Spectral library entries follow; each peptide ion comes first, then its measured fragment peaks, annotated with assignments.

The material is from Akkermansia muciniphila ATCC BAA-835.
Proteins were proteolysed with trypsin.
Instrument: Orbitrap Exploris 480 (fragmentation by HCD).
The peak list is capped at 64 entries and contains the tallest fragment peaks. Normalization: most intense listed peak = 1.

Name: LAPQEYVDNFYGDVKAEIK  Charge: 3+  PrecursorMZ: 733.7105
101.071 ... 0.21 (immonium Q)
116.071 ... 0.11
120.081 ... 0.42 (immonium F)
129.102 ... 0.31 (y_1-H2O)
130.086 ... 0.16 (y_1-NH3)
136.076 ... 0.96 (immonium Y)
146.060 ... 0.08
147.113 ... 0.40 (y_1)
157.134 ... 0.14 (a_2)
185.128 ... 0.09 (b_2)
226.119 ... 0.19
233.093 ... 0.20
246.181 ... 0.09
250.119 ... 1.00
260.197 ... 0.12 (y_2)
278.114 ... 0.19
292.130 ... 0.08
347.229 ... 0.23
355.161 ... 0.13 (internal PQE)
406.173 ... 0.14
460.276 ... 0.08 (y_4)
511.778 ... 0.09 (y_9++)
518.224 ... 0.09 (internal PQEY)
617.292 ... 0.07 (internal PQEYV)
619.358 ... 0.17
625.319 ... 0.07
635.308 ... 0.17
666.652 ... 0.08
672.329 ... 0.33 (y_17+++)
687.437 ... 0.07 (y_6)
696.374 ... 0.22
696.875 ... 0.23
781.895 ... 0.08
782.398 ... 0.26
782.900 ... 0.44
783.391 ... 0.14
829.349 ... 0.08
830.910 ... 0.08 (y_14++)
831.406 ... 0.12 (y_14++ isotope)
839.909 ... 0.20
840.413 ... 0.28
846.358 ... 0.16
859.488 ... 0.31 (y_8)
888.430 ... 0.16
895.443 ... 0.13 (y_15++)
896.937 ... 0.40 (b_16-H2O++)
897.434 ... 0.86
943.441 ... 0.08
944.438 ... 0.08
951.963 ... 0.13
952.453 ... 0.42
952.951 ... 0.69
959.470 ... 0.08 (y_16++)
960.962 ... 0.25
961.463 ... 0.63
966.447 ... 0.08
966.962 ... 0.07
993.449 ... 0.07
1007.989 ... 0.10 (y_17++)
1022.557 ... 0.24 (y_9)
1039.476 ... 0.09
1047.493 ... 0.07
1047.990 ... 0.52
1207.625 ... 0.07
Estimated confidence: 0.90

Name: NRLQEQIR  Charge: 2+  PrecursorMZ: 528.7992
101.071 ... 0.05 (immonium Q)
110.071 ... 0.03
112.087 ... 0.04 (immonium R-NH3)
115.086 ... 0.04
116.071 ... 0.03
129.102 ... 0.10
136.076 ... 0.03
158.092 ... 0.09 (y_1-NH3)
175.119 ... 0.45 (y_1)
212.103 ... 0.03
237.099 ... 0.05
254.125 ... 0.19 (b_2-NH3)
260.142 ... 0.03
271.145 ... 0.11
271.178 ... 0.07 (y_2-NH3)
288.137 ... 0.04
288.203 ... 0.08 (y_2)
321.171 ... 0.06 (b_5++)
329.686 ... 0.05
367.208 ... 0.04 (b_3-NH3)
381.223 ... 0.03
382.207 ... 0.03
384.235 ... 0.05 (b_3)
385.233 ... 0.03
399.235 ... 0.03 (y_3-NH3)
416.260 ... 0.24 (y_3)
418.221 ... 0.03
446.732 ... 0.04
463.267 ... 0.10 (y_7-NH3++)
463.754 ... 0.03
471.779 ... 0.05 (y_7++)
472.264 ... 0.03
495.263 ... 0.03 (b_4-NH3)
499.274 ... 0.08
502.769 ... 0.04
503.259 ... 0.05
507.786 ... 0.06
511.281 ... 0.12
511.777 ... 0.13
512.294 ... 0.18 (b_4)
519.268 ... 0.03
519.794 ... 0.18 (p-H2O++)
520.285 ... 1.00 (p-NH3++)
545.302 ... 0.14 (y_4)
592.315 ... 0.03
613.343 ... 0.07 (a_5)
624.303 ... 0.04 (b_5-NH3)
641.335 ... 0.30 (b_5)
656.342 ... 0.04 (y_5-NH3)
673.362 ... 0.33 (y_5)
680.330 ... 0.03
706.342 ... 0.03
707.336 ... 0.05
741.399 ... 0.04 (a_6)
752.369 ... 0.04 (b_6-NH3)
769.395 ... 0.41 (b_6)
770.413 ... 0.07
786.445 ... 0.49 (y_6)
837.458 ... 0.04
854.485 ... 0.23 (a_7)
882.474 ... 0.23 (b_7)
900.497 ... 0.09
925.527 ... 0.05 (y_7-NH3)
935.508 ... 0.11
Estimated confidence: 0.99

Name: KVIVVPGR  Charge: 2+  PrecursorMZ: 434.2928
101.107 ... 0.05 (a_1)
104.053 ... 0.05
110.071 ... 0.09
129.102 ... 0.79
130.086 ... 0.04
143.118 ... 0.29
147.113 ... 0.06
155.118 ... 0.03
160.079 ... 0.04
171.113 ... 0.05
175.119 ... 0.04 (y_1)
183.149 ... 0.11
185.165 ... 0.03 (internal VI-CO)
186.124 ... 0.03
187.144 ... 0.04
195.088 ... 0.04
197.165 ... 0.05
200.176 ... 0.02 (a_2)
203.121 ... 0.02
205.098 ... 0.04
210.160 ... 0.03 (b_2-H2O)
211.144 ... 0.05 (b_2-NH3)
213.159 ... 0.03 (internal VI)
226.117 ... 0.03
228.171 ... 0.06 (b_2)
239.114 ... 0.05
304.167 ... 0.02
312.166 ... 0.08 (y_3-NH3)
312.226 ... 0.02 (internal VIV)
313.260 ... 0.02 (a_3)
323.162 ... 0.02
323.244 ... 0.03 (b_3-H2O)
329.193 ... 0.14 (y_3)
341.255 ... 0.04 (b_3)
342.156 ... 0.02
352.145 ... 0.02
425.780 ... 0.05 (p-NH3++)
428.261 ... 0.17 (y_4)
440.322 ... 0.02 (b_4)
441.224 ... 0.03
444.245 ... 0.06
444.576 ... 0.04
478.260 ... 0.02
521.606 ... 0.02
521.938 ... 0.02
527.329 ... 0.39 (y_5)
530.292 ... 0.02
544.793 ... 0.10
548.304 ... 0.07
574.245 ... 0.04
592.806 ... 0.03
597.333 ... 0.03
640.414 ... 1.00 (y_6)
645.316 ... 0.03
655.312 ... 0.02
665.858 ... 0.05
673.311 ... 0.05
676.403 ... 0.04
716.378 ... 0.02
716.882 ... 0.02
739.482 ... 0.41 (y_7)
749.467 ... 0.03
791.424 ... 0.07
890.496 ... 0.04
Estimated confidence: 0.99

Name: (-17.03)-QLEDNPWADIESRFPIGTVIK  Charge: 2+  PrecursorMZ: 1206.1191
120.081 ... 0.10 (immonium F)
129.102 ... 0.29 (y_1-H2O)
130.087 ... 0.16 (y_1-NH3)
134.019 ... 0.14
134.060 ... 0.18
134.075 ... 0.41
134.116 ... 0.09
134.130 ... 0.22
147.113 ... 0.34 (y_1)
175.119 ... 0.11
197.129 ... 0.10 (a_2)
256.144 ... 0.24 (internal PW-CO)
260.197 ... 0.47 (y_2)
284.140 ... 0.12 (internal PW)
351.203 ... 0.09
354.167 ... 0.13 (b_3)
355.175 ... 0.13 (internal PWA)
359.119 ... 0.10 (internal EDN)
359.267 ... 0.15 (y_3)
460.313 ... 0.11 (y_4)
469.195 ... 0.13 (b_4)
470.203 ... 0.45 (internal PWAD)
517.335 ... 0.42 (y_5)
538.214 ... 0.13
555.246 ... 0.08 (a_5)
583.233 ... 0.65 (b_5)
680.276 ... 0.22
680.419 ... 0.12
680.905 ... 0.12
727.484 ... 0.32
728.476 ... 0.16
821.353 ... 0.19
838.365 ... 0.17
849.345 ... 0.10 (b_7-NH3)
866.363 ... 0.22 (b_7)
874.527 ... 0.08
875.542 ... 0.08
906.500 ... 0.11 (y_16-NH3++)
915.003 ... 0.65 (y_16++)
915.502 ... 0.95 (y_16++ isotope)
937.409 ... 0.17 (b_8)
972.025 ... 0.59 (y_17++)
972.525 ... 1.00 (y_17++ isotope)
1029.543 ... 0.12 (y_18++)
1030.598 ... 0.10
1035.407 ... 0.09 (b_9-NH3)
1052.435 ... 0.10 (b_9)
1089.585 ... 0.12
1094.559 ... 0.09
1117.668 ... 0.28 (y_10)
1188.611 ... 0.09
1197.111 ... 0.21 (p-H2O++)
1197.615 ... 0.65 (p-NH3++)
1246.717 ... 0.31 (y_11)
1359.802 ... 0.29 (y_12)
1474.825 ... 0.34 (y_13)
1537.698 ... 0.10 (b_13)
1538.702 ... 0.12 (b_13 isotope)
1545.870 ... 0.30 (y_14)
1684.776 ... 0.15 (b_14)
1685.763 ... 0.23
1828.984 ... 0.08 (y_16)
1829.972 ... 0.10 (y_16 isotope)
1894.907 ... 0.09 (b_16)
Estimated confidence: 0.99